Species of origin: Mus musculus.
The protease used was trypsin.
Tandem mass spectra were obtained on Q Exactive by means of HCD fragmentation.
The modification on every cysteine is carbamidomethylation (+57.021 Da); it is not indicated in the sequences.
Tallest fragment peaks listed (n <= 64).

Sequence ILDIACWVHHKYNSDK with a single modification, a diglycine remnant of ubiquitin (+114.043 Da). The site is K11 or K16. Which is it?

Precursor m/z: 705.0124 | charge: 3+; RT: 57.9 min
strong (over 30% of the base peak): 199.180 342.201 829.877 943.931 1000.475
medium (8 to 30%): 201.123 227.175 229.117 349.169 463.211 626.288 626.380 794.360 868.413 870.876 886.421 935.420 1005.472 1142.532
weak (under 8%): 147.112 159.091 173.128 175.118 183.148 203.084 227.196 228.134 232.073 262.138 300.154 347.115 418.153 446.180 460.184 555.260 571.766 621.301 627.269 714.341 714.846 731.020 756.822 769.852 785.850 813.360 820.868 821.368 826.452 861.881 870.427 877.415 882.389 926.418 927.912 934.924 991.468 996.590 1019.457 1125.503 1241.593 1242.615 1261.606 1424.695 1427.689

The location is K11: ILDIACWVHHK(gg)YNSDK. The site that agrees with y1 at 147.112, y2 at 262.138 and y3 at 349.169 is K11 and not K16.

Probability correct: 0.99
Interpreted peaks: 147.112 [y1], 159.091 [W immonium], 199.180 [a2], 201.123 [int LD-CO], 227.175 [b2], 229.117 [int LD], 232.073 [int AC], 262.138 [y2], 300.154 [int DIA], 342.201 [b3], 347.115 [int CW], 349.169 [y3], 418.153 [int ACW], 446.180 [y4-NH3], 460.184 [int DIAC], 463.211 [y4], 571.766 [y8++], 621.301 [y9++], 714.341 [y10++], 785.850 [y11-NH3++], 794.360 [y11++], 820.868 [y12-H2O++], 821.368 [y12-NH3++], 829.877 [y12++], 868.413 [y6], 877.415 [y13-H2O++], 886.421 [y13++], 934.924 [y14-H2O++], 935.420 [y14-NH3++], 943.931 [y14++], 991.468 [y15-H2O++], 1000.475 [y15++], 1005.472 [y7], 1125.503 [y8-NH3], 1142.532 [y8], 1241.593 [y9], 1427.689 [y10]